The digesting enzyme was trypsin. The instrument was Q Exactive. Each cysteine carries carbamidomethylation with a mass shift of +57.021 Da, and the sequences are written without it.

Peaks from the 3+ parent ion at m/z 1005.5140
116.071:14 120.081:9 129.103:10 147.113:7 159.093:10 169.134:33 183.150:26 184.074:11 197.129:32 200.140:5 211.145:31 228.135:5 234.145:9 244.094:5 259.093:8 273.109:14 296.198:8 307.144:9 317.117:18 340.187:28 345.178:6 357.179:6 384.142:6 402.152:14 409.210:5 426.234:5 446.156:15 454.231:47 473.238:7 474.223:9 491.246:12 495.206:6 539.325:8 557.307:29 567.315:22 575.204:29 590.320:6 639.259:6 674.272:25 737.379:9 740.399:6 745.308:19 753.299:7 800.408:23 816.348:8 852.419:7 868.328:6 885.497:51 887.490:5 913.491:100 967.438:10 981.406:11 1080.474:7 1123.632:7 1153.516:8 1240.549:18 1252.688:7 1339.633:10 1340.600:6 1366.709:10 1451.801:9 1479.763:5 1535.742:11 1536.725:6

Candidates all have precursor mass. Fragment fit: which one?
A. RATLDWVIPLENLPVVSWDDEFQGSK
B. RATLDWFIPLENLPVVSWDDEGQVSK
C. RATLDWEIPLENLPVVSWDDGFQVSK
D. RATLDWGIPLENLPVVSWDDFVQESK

The answer is D, RATLDWGIPLENLPVVSWDDFVQESK.

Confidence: 0.99
Explained peaks: 120.081 Imm-F, 129.103 y1-H2O, 147.113 y1, 159.093 Imm-W, 234.145 y2, 296.198 int(PVV), 340.187 int(PLE), 345.178 y3-H2O, 357.179 int(LEN), 454.231 int(PLEN), 473.238 y4-H2O, 474.223 y4-NH3, 491.246 y4, 557.307 b5, 567.315 int(PLENL), 590.320 y5, 737.379 y6, 740.399 b13++, 800.408 b7, 852.419 y7, 885.497 a8, 913.491 b8, 967.438 y8, 1123.632 b10, 1153.516 y9, 1240.549 y10, 1252.688 b11, 1339.633 y11, 1366.709 b12, 1535.742 y13